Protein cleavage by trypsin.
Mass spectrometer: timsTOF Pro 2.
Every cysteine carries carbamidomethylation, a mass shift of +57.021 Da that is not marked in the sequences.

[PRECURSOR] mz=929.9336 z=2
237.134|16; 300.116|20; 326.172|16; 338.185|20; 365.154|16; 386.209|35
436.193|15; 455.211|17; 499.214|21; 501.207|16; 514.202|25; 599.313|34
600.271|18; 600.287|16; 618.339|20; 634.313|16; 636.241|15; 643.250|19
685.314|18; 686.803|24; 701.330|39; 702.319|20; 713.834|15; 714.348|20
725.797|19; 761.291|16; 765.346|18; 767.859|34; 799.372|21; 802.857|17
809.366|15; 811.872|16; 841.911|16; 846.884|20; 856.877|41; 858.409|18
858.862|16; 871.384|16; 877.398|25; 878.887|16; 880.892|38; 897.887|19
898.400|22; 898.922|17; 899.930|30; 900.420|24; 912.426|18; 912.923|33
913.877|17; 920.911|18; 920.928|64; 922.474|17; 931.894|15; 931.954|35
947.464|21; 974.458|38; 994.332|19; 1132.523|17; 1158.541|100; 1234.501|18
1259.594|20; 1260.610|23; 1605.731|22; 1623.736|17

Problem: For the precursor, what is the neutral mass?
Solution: 1857.853 Da, the result of (m/z minus 1.00728) times 2.

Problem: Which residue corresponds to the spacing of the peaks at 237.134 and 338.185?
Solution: Gap of 101.051 observed, consistent with residue mass 101.048 for threonine (T).

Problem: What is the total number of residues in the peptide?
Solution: The peptide is 16 residues long.

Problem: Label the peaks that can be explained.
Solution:
mz,ion
599.313,y5
714.348,y6
877.398,y7
974.458,y8
1158.541,y10
1259.594,y11
811.872,y14^2
237.134,b2
338.185,b3
600.271,b5
701.330,b6
856.877,b15^2
1605.731,y14-NH3
802.857,y14-H2O^2
871.384,y15-H2O^2
920.928,parent-H2O^2
501.207,internal HTDF

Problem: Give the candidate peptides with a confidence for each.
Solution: VHTDFTPSPYDHDSLK
Est. probability: 99%

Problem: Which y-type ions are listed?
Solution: y5, y6, y7, y8, y10, y11 and y14.

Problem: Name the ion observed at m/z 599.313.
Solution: The peak at m/z 599.313 is y5: the last 5 residues (HDSLK), charge 1+.

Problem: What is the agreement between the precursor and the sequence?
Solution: We calculate m/z 929.9339, so the error is -0.4 ppm.